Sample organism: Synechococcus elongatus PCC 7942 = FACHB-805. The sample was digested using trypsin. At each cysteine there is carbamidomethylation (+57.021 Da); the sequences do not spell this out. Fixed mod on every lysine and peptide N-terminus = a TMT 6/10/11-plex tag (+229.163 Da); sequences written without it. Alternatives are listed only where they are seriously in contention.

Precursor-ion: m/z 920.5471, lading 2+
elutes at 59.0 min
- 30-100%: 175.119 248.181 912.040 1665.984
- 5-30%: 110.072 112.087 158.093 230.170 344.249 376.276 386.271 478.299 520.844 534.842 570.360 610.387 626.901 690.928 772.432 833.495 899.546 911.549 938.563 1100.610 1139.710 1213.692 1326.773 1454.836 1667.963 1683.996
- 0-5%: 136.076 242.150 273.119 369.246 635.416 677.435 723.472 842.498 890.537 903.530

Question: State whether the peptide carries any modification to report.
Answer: No.

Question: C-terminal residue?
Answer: R, arginine.

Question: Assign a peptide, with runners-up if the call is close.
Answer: RQLLSQIAIQVADR
ID confidence: almost certain, 99%

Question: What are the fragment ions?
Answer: 175.12 y1 | 772.43 y7 | 1100.61 y10 | 1213.69 y11 | 1326.77 y12 | 1454.84 y13 | 386.27 b1 | 534.84 b7^2 | 1139.71 b8 | 570.36 b8^2 | 626.90 b9^2 | 690.93 b10^2 | 1665.98 b13 | 833.50 b13^2 | 158.09 y1-NH3 | 273.12 y2-NH3 | 610.39 b3-NH3 | 723.47 b4-NH3 | 938.56 b6-NH3 | 911.55 precursor-H2O^2 | 912.04 precursor-NH3^2 | 242.15 int QL | 112.09 imm R-NH3 | 230.17 intact tag

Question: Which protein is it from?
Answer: Single-stranded nucleic acid binding R3H (Synpcc7942_1618, Q31MS1), residues 103 to 116.

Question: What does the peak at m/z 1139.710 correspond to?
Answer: Identity of m/z 1139.710: b8 - the first 8 residues (RQLLSQIA), charge 1+.

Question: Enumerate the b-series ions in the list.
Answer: b1, b7, b8, b9, b10 and b13.